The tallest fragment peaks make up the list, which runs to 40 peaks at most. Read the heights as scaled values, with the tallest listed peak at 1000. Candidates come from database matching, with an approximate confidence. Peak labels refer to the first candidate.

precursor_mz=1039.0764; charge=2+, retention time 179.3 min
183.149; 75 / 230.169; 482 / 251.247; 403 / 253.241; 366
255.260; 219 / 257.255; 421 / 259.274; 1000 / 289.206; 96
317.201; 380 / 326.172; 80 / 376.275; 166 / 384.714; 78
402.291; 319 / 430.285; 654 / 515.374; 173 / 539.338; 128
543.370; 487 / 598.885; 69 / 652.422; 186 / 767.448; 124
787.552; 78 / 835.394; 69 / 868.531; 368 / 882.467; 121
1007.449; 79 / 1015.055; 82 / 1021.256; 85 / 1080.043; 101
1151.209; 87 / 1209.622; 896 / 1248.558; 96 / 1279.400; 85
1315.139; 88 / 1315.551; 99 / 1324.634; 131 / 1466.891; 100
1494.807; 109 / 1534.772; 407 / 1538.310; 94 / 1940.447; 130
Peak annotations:
y1 +K[+229.1629]	376.275
y2 +Y	539.338
y3 +L	652.422
y4 +D	767.448
y5 +D	882.467
y8 +PET	1209.622
y9 +D	1324.634
y11 +PI	1534.772
b1 +[+229.1629]-S	317.201
b2 +L	430.285
b3 +L	543.370
b6 +PID	868.531
a1	289.206
a2	402.291
a3	515.374
int PID	326.172
cleaved tag	230.169
Interpretation: [+229.1629]-SLLPIDPETDDLYK[+229.1629]
Chance of being right: 99%
Modifications: a TMT 6/10/11-plex tag on the N-terminus and a TMT 6/10/11-plex tag on K14; Chemical formula: C89[13C]8H155N17[15N]2O30; Monoisotopic mass: 2076.1396 Da; Precursor mass error: -0.7 ppm; Matched intensity: 56%; Bond coverage: 10 of 13; Protein: Plastin-3 (MGAL_10B016256, A0A8B6C763); Residues: 142-155; Observed mass: 2076.138 Da; Residues the ladder does not order: P4-I5, P7-T9

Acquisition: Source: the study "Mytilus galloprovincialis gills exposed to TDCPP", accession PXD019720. Organism(s): Mytilus galloprovincialis. Sample details: run type: fraction series; material: gills; mixed conditions: control, solvent control (acetone) and TDCPP 10 µg/L at 7 and 28 days; extract: high pH reversed-phase peptide fraction; fraction: fraction 4. Proteins were proteolysed with trypsin. The data come from LTQ Orbitrap Elite.